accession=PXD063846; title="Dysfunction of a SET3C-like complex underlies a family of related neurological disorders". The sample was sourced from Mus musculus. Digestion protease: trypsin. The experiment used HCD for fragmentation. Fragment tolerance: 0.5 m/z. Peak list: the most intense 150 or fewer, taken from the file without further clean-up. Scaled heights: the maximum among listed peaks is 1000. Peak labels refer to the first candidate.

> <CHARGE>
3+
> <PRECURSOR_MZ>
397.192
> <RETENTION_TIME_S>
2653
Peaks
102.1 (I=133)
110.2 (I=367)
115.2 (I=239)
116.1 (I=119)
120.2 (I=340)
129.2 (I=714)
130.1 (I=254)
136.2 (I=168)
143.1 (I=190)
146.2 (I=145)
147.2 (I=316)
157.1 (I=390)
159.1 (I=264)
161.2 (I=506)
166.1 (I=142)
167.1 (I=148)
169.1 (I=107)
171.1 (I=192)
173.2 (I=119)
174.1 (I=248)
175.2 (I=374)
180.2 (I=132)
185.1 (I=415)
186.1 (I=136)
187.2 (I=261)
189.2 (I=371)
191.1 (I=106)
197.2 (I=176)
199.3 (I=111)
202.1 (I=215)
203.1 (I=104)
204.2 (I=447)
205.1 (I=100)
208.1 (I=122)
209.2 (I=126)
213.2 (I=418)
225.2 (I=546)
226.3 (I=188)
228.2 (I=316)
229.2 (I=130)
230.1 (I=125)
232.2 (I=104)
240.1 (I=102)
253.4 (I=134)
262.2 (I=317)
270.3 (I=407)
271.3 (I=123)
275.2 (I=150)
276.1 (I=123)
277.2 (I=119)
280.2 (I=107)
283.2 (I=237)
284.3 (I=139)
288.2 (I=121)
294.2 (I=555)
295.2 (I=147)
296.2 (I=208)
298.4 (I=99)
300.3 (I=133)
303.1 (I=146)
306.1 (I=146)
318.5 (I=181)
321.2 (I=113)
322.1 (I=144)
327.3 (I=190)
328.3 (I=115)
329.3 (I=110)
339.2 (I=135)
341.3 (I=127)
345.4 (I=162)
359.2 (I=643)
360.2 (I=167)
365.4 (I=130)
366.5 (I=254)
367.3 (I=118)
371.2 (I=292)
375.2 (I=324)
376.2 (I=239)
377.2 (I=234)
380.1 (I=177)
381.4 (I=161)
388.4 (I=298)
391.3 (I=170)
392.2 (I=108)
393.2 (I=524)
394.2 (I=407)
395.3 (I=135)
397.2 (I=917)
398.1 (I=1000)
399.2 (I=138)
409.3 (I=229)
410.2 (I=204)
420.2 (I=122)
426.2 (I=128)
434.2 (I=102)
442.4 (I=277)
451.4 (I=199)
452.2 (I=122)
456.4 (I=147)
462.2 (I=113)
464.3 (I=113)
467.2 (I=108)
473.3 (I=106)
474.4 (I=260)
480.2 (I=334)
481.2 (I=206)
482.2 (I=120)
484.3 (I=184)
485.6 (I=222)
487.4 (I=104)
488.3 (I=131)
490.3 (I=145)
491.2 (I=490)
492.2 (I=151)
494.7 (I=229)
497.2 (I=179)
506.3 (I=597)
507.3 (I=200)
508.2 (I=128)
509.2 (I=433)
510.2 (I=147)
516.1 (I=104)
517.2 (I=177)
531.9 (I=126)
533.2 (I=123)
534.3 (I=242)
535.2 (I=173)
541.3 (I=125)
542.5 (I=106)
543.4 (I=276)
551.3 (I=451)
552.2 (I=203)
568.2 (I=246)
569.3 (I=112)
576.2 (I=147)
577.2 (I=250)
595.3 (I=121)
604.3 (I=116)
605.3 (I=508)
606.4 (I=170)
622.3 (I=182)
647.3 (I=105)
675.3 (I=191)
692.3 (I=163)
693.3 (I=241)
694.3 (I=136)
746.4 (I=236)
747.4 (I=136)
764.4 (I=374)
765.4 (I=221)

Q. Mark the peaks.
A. 147.2: y1, 204.2: y2, 509.2: y4, 622.3: y5, 693.3: y6, 764.4: y7, 451.4: y8++, 494.7: y9++, 202.1: b2, 426.2: b4, 497.2: b5, 568.2: b6, 341.3: b7++, 174.1: a2, 110.2: imm H, 510.2: y4 isotope, 569.3: b6 isotope, 694.3: y6 isotope, 765.4: y7 isotope

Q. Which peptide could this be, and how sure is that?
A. SNSHAAIDW[Trp->Kynurenin]GK
Assignment confidence: 0.90

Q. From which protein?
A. Transcription elongation factor SPT6 (Supt6h, Q62383), residues 1666 to 1676 (shared; other genes: 1).

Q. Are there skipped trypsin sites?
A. Zero.